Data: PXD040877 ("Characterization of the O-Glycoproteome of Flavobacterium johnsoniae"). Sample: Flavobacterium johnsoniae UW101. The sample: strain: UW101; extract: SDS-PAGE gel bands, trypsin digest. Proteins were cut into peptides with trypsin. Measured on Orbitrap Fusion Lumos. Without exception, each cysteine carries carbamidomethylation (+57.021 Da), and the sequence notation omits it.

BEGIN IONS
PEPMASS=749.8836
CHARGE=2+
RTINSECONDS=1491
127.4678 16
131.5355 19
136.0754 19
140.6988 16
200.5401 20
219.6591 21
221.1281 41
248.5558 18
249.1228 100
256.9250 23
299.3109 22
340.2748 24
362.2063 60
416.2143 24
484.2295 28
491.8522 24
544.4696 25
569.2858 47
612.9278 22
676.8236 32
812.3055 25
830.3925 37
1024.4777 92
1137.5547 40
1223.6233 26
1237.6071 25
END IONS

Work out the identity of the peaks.
y4: 416.21
y9: 830.39
y10++ +H: 484.23
y11 +G: 1024.48
y12 +I: 1137.55
y12++: 569.29
b2 +TF: 249.12
b3 +L: 362.21
b14++: 676.82
a2: 221.13

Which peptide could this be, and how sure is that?
1. TFLIGHGDGKGPGDK	0.99

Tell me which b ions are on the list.
b2, b3 and b14.

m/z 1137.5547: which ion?
The peak at m/z 1137.5547 comes from y12, that is, the last 12 residues (IGHGDGKGPGDK), charge 1+.

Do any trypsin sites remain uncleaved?
1 left uncut: after K10.

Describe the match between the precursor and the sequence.
The calculated m/z comes out at 749.8861, for an error of -3.3 ppm.